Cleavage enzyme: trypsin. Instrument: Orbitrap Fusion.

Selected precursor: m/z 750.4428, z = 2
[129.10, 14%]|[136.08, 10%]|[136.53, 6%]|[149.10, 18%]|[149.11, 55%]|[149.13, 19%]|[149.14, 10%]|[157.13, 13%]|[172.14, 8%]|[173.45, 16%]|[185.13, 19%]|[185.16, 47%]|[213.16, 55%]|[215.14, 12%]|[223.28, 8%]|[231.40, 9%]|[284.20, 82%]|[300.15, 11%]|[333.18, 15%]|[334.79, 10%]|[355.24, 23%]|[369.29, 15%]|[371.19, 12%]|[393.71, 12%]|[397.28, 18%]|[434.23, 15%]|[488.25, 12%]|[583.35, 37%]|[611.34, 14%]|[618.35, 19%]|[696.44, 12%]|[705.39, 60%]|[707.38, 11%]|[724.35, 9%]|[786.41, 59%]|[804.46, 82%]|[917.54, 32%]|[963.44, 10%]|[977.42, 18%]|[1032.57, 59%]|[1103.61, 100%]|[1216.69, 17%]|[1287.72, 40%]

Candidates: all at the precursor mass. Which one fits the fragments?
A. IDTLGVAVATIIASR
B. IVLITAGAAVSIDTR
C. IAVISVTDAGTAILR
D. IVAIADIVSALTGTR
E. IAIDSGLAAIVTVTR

IVAIADIVSALTGTR (D).

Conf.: very high
Explained peaks: y3 at 333.18, y4 at 434.23, y6 at 618.35, y7 at 705.39, y8 at 804.46, y9 at 917.54, y10 at 1032.57, y11 at 1103.61, y12 at 1216.69, y13 at 1287.72, b2 at 213.16, b3 at 284.20, b4 at 397.28, b6 at 583.35, b7 at 696.44, a2 at 185.16, internal AI-CO at 157.13, internal AI at 185.13, internal LT at 215.14, internal IAD at 300.15, internal VAIA at 355.24, internal AIAD at 371.19